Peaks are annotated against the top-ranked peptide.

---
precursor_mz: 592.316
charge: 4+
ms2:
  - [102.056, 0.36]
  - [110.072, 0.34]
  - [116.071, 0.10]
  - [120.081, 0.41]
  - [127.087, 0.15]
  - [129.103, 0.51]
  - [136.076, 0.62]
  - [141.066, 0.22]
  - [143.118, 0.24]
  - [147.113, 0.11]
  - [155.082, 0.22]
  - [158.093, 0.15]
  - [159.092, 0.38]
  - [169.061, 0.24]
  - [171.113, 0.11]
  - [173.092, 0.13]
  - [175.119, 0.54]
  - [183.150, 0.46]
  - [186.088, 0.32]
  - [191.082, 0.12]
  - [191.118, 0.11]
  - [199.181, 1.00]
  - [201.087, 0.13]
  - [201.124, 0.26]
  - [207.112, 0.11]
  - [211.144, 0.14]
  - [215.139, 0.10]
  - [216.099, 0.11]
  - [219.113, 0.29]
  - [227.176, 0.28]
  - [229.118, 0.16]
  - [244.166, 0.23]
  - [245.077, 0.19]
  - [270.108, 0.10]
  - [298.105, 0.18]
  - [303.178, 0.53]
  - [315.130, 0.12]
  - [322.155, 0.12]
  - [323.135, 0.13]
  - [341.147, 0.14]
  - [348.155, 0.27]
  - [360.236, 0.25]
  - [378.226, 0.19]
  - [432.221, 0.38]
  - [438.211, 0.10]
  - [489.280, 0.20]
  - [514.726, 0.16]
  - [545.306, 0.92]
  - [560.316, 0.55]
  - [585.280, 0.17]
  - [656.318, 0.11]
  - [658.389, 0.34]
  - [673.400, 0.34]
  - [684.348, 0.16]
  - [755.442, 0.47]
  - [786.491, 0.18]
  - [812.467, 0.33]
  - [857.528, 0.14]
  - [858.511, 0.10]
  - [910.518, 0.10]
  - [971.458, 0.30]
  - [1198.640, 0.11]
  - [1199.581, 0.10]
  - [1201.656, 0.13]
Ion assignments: 175.119 = y1; 303.178 = y2; 432.221 = y3; 545.306 = y4; 658.389 = y5; 755.442 = y6; 378.226 = y6++; 812.467 = y7; 227.176 = b2; 910.518 = b9; 158.093 = y1-NH3; 199.181 = a2; 102.056 = immonium E; 110.072 = immonium H; 120.081 = immonium F
Call: IIGATAHFVTADLDEGPIIEQR
Chance of being right: 90%
Other contenders: n/a
Modifications: none
Chemical formula: C105H168N28O34
Theoretical neutral mass: 2365.2278 Da
Explained intensity: 39%
Bonds covered: 9 of 21
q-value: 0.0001
Organism: Neurospora crassa

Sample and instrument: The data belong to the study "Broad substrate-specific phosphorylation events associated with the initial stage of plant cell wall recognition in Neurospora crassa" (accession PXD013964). The sample comes from Neurospora crassa. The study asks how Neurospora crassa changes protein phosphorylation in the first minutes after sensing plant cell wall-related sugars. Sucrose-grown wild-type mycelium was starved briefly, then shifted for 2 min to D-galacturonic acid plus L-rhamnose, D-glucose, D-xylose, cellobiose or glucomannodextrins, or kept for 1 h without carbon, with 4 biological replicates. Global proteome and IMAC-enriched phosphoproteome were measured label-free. Experimental condition: strain: FGSC 2489; genotype: wild type; medium: Vogel's salts, pre-grown on 2% sucrose; treatment: D-galacturonic acid + L-rhamnose; dose: 1 mM each; time: 2 minute. The enzyme used for digestion was trypsin. MS used: Q Exactive.